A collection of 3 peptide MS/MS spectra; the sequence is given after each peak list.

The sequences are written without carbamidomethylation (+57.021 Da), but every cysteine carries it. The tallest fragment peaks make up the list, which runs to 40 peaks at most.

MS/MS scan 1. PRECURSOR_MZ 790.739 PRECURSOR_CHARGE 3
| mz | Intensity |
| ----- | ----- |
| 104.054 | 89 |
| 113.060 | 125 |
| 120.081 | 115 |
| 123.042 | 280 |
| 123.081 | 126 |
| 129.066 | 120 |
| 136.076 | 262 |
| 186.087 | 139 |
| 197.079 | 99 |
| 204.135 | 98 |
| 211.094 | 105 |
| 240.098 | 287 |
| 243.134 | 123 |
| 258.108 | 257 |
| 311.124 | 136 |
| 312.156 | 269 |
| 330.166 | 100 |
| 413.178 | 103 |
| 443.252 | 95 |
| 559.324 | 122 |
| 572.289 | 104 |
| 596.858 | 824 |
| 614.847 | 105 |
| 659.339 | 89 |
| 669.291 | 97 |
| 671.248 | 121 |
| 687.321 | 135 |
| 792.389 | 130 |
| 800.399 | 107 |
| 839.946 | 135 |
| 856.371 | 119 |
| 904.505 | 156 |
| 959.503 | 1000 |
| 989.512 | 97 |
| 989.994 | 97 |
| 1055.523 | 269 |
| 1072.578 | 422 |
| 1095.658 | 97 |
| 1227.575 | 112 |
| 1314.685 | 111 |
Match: ESLLEDIQANNALGDEVEAIVK (probable, 90%)
Precursor neutral mass: 2369.195 Da; Stretches of unproven order: E1-L3, Q8-N11, G14-K22
Peak identities: y9 959.503 | y10 1072.578 | b3 330.166 | b4 443.252 | b5 572.289 | b6 687.321 | b7 800.399 | b11 1227.575 | b3-H2O 312.156

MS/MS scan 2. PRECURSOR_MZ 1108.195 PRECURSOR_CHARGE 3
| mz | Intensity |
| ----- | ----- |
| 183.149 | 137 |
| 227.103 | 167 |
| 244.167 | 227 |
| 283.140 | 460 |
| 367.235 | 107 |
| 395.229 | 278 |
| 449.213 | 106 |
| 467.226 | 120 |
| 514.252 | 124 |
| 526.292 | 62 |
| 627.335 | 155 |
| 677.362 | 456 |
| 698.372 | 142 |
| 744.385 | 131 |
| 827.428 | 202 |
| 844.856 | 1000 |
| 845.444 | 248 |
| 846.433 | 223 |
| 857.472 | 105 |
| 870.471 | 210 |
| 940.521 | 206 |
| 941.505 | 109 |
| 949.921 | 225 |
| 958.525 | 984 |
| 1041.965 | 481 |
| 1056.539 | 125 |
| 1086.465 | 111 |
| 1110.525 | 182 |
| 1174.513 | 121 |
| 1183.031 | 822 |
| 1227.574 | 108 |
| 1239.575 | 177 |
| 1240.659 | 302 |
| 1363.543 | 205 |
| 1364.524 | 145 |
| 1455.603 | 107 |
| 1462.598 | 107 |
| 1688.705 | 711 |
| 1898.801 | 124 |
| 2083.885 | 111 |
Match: TPDSLIAFIPGQPSPIPEVSEEEEEEEEPK (probable, 90%)
Precursor neutral mass: 3321.563 Da; Stretches of unproven order: T1-L5, P10-Q12, P13-S14, P15-I16, P17-E18, S20-E28, P29-K30
Peak identities: y2 244.167 | y11 1363.543 | y12 1462.598 | y14 1688.705 | y14++ 844.856 | y16++ 949.921 | y18++ 1041.965 | y21++ 1183.031 | y22++ 1239.575 | b5 514.252 | b6 627.335 | b7 698.372 | b8 845.444 | b9 958.525 | b12 1240.659 | y21-NH3++ 1174.513 | b8-H2O 827.428 | b9-H2O 940.521 | int(PE) 227.103 | int(PGQ) 283.140 | int(PSPI) 395.229 | int(PGQPS) 467.226

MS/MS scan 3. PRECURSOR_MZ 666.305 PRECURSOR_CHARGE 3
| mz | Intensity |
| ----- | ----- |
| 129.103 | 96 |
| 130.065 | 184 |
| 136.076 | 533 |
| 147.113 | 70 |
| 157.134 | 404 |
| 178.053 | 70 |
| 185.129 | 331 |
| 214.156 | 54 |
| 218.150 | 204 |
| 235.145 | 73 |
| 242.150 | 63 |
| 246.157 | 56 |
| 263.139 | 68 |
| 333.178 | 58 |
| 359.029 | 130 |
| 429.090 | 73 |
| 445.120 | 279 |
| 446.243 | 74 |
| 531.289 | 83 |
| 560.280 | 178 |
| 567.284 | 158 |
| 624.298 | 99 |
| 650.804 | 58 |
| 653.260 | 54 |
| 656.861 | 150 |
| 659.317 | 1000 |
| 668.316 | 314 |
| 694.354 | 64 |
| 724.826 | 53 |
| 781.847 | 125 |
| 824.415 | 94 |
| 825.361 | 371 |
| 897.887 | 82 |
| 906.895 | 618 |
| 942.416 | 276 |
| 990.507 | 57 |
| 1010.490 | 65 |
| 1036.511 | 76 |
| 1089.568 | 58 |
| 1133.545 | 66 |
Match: LAYSNDGEHWTVYQDAK (secure, 99%)
Precursor neutral mass: 1995.893 Da; Stretches of unproven order: D6-H9, T11-V12, Y13-Q14
Peak identities: y1 147.113 | y2 218.150 | y3 333.178 | y5 624.298 | y7 824.415 | y8 1010.490 | y12++ 724.826 | y13++ 781.847 | y14++ 825.361 | y15++ 906.895 | y16++ 942.416 | b2 185.129 | y1-H2O 129.103 | y15-H2O++ 897.887 | a2 157.134 | int(VY-CO) 235.145 | int(VY) 263.139 | Y immonium 136.076

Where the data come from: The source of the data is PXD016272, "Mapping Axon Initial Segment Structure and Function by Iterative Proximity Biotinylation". Organism(s): Rattus norvegicus. The study maps the proteome of the neuronal axon initial segment by proximity biotinylation in cultured rat hippocampal neurons. BirA* was fused to NF186, Ndel1 or Trim46 to target membrane, cytosolic and microtubule compartments, with a non-targeted mutant (NF186 lacking FIGQY) or a reversed fusion orientation as comparison. Biotinylated proteins were captured on streptavidin and quantified by spectral counts. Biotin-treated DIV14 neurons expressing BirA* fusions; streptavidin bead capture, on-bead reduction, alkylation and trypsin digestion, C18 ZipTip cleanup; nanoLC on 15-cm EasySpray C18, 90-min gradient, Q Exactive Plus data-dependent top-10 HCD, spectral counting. Recorded for this sample: strain: Sprague-Dawley; material: primary hippocampal neurons; extract: streptavidin pull-down of biotinylated proteins. Proteins were proteolysed with trypsin. Fragmentation = HCD.